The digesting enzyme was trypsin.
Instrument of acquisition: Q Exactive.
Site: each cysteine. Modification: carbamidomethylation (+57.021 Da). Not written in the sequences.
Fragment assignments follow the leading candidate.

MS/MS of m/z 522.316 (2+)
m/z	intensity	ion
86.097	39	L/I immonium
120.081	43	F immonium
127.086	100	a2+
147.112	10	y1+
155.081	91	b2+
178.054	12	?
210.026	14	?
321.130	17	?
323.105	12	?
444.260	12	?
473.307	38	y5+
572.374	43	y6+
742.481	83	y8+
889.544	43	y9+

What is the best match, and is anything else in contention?
GPFGLVGGVIK, 99%